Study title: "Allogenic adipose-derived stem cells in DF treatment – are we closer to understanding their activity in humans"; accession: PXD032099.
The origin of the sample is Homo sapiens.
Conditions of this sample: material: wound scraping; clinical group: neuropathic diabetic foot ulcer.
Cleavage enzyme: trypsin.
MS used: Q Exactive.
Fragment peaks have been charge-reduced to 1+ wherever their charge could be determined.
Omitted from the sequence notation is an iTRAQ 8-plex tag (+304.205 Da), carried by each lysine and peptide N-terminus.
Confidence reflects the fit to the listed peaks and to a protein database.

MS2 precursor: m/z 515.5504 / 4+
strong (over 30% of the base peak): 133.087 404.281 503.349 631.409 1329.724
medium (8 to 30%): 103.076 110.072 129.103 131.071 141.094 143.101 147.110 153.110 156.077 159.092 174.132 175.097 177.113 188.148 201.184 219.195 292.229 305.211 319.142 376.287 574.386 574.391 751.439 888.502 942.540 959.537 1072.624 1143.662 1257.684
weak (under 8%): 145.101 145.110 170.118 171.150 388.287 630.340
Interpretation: VVAGVAN[Deamidated]ALAHKYH, probability 95%
Molecular formula: C80[13C]14H151N25[15N]2O24
Monoisotopic mass: 2058.1836 Da
Error: -5.4 ppm
Observed mass: 2058.172 Da
Stretches of unproven order: A6-N7
Fragment matches: 110.072 immonium H | 156.077 y_1 | 305.211 tag ion | 319.142 y_2 | 376.287 a_1 | 404.281 b_1 | 503.349 b_2 | 574.386 b_3 | 631.409 b_4 | 751.439 y_3 | 888.502 y_4 | 959.537 y_5 | 1072.624 y_6 | 1143.662 y_7 | 1329.724 y_9